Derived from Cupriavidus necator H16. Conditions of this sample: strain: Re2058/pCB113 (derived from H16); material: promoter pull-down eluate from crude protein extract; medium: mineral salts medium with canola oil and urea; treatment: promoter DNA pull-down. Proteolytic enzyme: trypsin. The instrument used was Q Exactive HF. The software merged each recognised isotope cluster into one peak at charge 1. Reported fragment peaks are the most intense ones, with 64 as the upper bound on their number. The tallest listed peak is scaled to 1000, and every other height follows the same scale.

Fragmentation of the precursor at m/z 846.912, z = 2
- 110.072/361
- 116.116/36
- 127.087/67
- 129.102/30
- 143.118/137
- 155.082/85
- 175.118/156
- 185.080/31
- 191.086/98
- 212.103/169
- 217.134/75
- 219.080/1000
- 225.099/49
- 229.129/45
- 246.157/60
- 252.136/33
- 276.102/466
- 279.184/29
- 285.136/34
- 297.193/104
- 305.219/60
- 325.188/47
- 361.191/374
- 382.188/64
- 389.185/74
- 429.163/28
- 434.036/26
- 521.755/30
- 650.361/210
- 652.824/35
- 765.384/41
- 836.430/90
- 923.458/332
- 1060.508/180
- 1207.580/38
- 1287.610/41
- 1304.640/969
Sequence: M[Oxidation]AGIPFHSADQYLAR
Confidence in the match: secure
PTMs: oxidation on M1
Calculated monoisotopic mass: 1691.8090 Da
Share of listed intensity explained: 88%
Bond coverage: 11 of 14
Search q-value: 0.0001
From protein: DNA mismatch repair protein MutS (mutS, Q0KCC0)
Neutral mass: 1691.809 Da
Order taken from the database: M1-A2, Q11-L13
Peak assignments:
- 110.072/361 imm H
- 116.116/36 ?
- 127.087/67 ?
- 129.102/30 ?
- 143.118/137 ?
- 155.082/85 b2-CH4SO
- 175.118/156 y1
- 185.080/31 ?
- 191.086/98 a2
- 212.103/169 b3-CH4SO
- 217.134/75 ?
- 219.080/1000 b2
- 225.099/49 int. HS
- 229.129/45 y2-NH3
- 246.157/60 y2
- 252.136/33 ?
- 276.102/466 b3
- 279.184/29 ?
- 285.136/34 int. FH
- 297.193/104 ?
- 305.219/60 ?
- 325.188/47 b4-CH4SO
- 361.191/374 a4
- 382.188/64 int. PFH
- 389.185/74 b4
- 429.163/28 ?
- 434.036/26 ?
- 521.755/30 y9-H2O²⁺
- 650.361/210 y5
- 652.824/35 y11²⁺
- 765.384/41 y6
- 836.430/90 y7
- 923.458/332 y8
- 1060.508/180 y9
- 1207.580/38 y10
- 1287.610/41 y11-NH3
- 1304.640/969 y11